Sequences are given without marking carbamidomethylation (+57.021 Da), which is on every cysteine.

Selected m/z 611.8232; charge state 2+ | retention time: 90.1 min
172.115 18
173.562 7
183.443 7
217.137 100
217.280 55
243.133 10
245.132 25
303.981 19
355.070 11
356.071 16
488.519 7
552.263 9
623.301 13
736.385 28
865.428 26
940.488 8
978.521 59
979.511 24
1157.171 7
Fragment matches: a2 (217.137); y8 (978.521); y6 (736.385); y7 (865.428); b2 (245.132); y5 (623.301); int. LE (243.133); y4 (552.263)
Leading candidate: MILELAEFEK - 99%
Mods: none; Calculated mass: 1221.6315 Da; Backbone bonds with an ion: 5 of 9; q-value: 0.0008; Precursor neutral mass: 1221.632 Da; Residues whose order the peaks leave open: M1-I2, E7-K10

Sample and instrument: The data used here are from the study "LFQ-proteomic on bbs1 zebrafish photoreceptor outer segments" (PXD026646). Material from Danio rerio was analysed. The peptides result from digestion with trypsin. MS/MS on Q Exactive HF, fragmentation by HCD.